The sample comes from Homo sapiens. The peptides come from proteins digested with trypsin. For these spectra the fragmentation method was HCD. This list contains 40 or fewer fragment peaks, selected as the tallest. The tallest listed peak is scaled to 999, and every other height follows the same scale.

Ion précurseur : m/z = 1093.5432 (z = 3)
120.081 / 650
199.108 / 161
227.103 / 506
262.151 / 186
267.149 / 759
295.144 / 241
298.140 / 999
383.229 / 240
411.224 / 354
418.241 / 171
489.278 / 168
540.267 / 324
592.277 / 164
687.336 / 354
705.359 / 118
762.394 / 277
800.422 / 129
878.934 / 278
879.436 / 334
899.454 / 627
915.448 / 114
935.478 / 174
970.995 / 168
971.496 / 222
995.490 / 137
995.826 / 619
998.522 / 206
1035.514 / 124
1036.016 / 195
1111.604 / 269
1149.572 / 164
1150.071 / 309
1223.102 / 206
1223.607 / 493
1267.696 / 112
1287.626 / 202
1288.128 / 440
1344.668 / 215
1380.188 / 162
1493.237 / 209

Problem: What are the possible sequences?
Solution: FFPEAIEFIDEALSQNC(cam)GVLVHC(cam)LAGVSR
Confidence in the match: near certain, 99%
Not ruled out: none

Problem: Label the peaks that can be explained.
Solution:
262.15  y2
418.24  y4
489.28  y5
762.39  y7
899.45  y8
998.52  y9
1111.60  y10
1267.70  y12
878.93  y16^2+
935.48  y17^2+
971.00  y18^2+
1035.51  y19^2+
1149.57  y21^2+
1223.10  y22^2+
1287.63  y23^2+
995.49  y27^3+
295.14  b2
592.28  b5
705.36  b6
267.15  a2
199.11  internal-PE-CO
227.10  internal-PE
298.14  internal-PEA
411.22  internal-PEAI
540.27  internal-PEAIE
687.34  internal-PEAIEF
120.08  Imm-F
879.44  y16^2+ M+1
971.50  y18^2+ M+1
1036.02  y19^2+ M+1
1150.07  y21^2+ M+1
1223.61  y22^2+ M+1
1288.13  y23^2+ M+1